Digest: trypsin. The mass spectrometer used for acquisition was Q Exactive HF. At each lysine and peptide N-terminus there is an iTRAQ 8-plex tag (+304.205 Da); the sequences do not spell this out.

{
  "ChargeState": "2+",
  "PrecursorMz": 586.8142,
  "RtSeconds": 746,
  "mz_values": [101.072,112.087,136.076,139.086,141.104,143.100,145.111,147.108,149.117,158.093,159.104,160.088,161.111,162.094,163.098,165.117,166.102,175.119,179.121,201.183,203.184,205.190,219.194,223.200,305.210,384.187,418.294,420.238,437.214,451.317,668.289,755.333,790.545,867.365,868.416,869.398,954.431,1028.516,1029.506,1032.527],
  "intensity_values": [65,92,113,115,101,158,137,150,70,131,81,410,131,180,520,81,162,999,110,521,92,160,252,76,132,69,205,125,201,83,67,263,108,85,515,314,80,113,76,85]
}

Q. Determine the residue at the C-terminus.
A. R, that is, arginine.

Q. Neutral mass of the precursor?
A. Take the m/z, subtract 1.00728, multiply what remains by 2, and you get 1171.614 Da.

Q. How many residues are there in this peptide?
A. Residue count: 7.

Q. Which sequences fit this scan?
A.
- LSYQSDR | 98%

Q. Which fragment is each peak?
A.
- imm(Q), 101.07
- imm(R-NH3), 112.09
- imm(Y), 136.08
- y1-NH3, 158.09
- y1, 175.12
- tag ion, 305.21
- b1, 418.29
- y5, 668.29
- y6, 755.33

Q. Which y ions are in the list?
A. y1, y5 and y6.

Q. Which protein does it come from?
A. Tenascin R (restrictin, janusin) (A0A3Q1F1R6), residues 983 to 989 (not unique: other genes encoding it, 2).

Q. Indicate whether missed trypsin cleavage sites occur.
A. Missed sites: 0.